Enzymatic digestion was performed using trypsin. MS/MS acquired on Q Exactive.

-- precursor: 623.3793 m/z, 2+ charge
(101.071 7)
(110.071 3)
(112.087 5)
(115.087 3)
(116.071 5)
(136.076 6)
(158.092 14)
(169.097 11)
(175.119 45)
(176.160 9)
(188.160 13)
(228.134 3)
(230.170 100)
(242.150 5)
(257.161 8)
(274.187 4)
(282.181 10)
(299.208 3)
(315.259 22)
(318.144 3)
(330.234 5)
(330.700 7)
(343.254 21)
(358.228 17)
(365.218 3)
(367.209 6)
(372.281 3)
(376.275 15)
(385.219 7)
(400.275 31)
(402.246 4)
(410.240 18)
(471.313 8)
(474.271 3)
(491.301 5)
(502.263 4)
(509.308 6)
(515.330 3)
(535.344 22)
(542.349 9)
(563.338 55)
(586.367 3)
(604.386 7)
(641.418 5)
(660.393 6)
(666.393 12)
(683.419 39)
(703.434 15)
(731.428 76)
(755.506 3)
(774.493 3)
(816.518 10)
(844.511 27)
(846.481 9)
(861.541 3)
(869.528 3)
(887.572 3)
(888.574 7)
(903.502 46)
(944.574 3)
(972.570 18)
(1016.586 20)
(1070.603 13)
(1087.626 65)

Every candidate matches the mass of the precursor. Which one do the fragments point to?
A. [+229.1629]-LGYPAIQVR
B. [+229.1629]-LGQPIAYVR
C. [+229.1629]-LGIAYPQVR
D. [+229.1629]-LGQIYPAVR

A ([+229.1629]-LGYPAIQVR).

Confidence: 99%
Identified fragments: 101.071 imm(Q), 112.087 imm(R-NH3), 136.076 imm(Y), 158.092 y1-NH3+, 169.097 int. PA, 175.119 y1+, 228.134 int. QV, 230.170 intact tag, 242.150 int. IQ, 257.161 y2-NH3+, 274.187 y2+, 282.181 int. PAI, 315.259 a1+, 318.144 int. GYP, 343.254 b1+, 372.281 a2+, 385.219 y3-NH3+, 400.275 b2+, 402.246 y3+, 410.240 int. PAIQ, 509.308 int. PAIQV, 515.330 y4+, 535.344 a3+, 563.338 b3+, 586.367 y5+, 660.393 b4+, 666.393 y6-NH3+, 683.419 y6+, 703.434 a5+, 731.428 b5+, 816.518 a6+, 844.511 b6+, 846.481 y7+, 903.502 y8+, 944.574 a7+, 972.570 b7+